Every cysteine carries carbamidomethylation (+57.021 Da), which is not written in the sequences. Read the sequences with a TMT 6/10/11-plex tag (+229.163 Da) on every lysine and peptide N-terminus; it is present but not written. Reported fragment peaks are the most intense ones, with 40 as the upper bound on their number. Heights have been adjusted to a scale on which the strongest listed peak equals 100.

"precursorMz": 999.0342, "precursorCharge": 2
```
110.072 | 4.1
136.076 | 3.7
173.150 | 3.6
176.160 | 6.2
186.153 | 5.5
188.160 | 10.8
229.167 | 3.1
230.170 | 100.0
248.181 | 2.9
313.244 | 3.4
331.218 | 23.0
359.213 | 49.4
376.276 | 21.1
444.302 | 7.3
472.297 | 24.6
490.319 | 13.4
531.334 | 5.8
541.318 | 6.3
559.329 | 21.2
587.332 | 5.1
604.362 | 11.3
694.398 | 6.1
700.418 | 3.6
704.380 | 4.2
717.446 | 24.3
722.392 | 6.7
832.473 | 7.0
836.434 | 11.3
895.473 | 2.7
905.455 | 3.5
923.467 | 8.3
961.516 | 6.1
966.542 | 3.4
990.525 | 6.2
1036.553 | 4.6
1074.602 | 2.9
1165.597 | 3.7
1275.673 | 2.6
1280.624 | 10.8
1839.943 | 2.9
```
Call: ELSYNSLEDLNNK, 0.99
PTMs: only the fixed ones
Monoisotopic mass: 1996.0519 Da
Error: +1.0 ppm
Cleavages seen: 12 of 12
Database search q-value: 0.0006
Precursor neutral mass: 1996.054 Da
Stretches of unproven order: none
Explained peaks:
```
110.072 | 4.1 [none]
136.076 | 3.7 [imm(Y)]
173.150 | 3.6 [none]
176.160 | 6.2 [none]
186.153 | 5.5 [none]
188.160 | 10.8 [none]
229.167 | 3.1 [none]
230.170 | 100.0 [cleaved tag]
248.181 | 2.9 [none]
313.244 | 3.4 [none]
331.218 | 23.0 [a1]
359.213 | 49.4 [b1]
376.276 | 21.1 [y1]
444.302 | 7.3 [a2]
472.297 | 24.6 [b2]
490.319 | 13.4 [y2]
531.334 | 5.8 [a3]
541.318 | 6.3 [b3-18]
559.329 | 21.2 [b3]
587.332 | 5.1 [y3-17]
604.362 | 11.3 [y3]
694.398 | 6.1 [a4]
700.418 | 3.6 [y4-17]
704.380 | 4.2 [b4-18]
717.446 | 24.3 [y4]
722.392 | 6.7 [b4]
832.473 | 7.0 [y5]
836.434 | 11.3 [b5]
895.473 | 2.7 [a6]
905.455 | 3.5 [b6-18]
923.467 | 8.3 [b6]
961.516 | 6.1 [y6]
966.542 | 3.4 [none]
990.525 | 6.2 [precursor-17^2+]
1036.553 | 4.6 [b7]
1074.602 | 2.9 [y7]
1165.597 | 3.7 [b8]
1275.673 | 2.6 [y9]
1280.624 | 10.8 [b9]
1839.943 | 2.9 [none]
```

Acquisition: The sample originates from Mus musculus. Sample details: strain: C57BL/6 background; material: tibialis anterior muscle; health: mixed: healthy and Duchenne muscular dystrophy models; time: 16 weeks of age; multiplexed genotypes: wild type, mdx, mdx52 (3 mice each); fraction: IEF fraction 24. Proteolytic enzyme: trypsin. Run on Q Exactive, fragmented with HCD.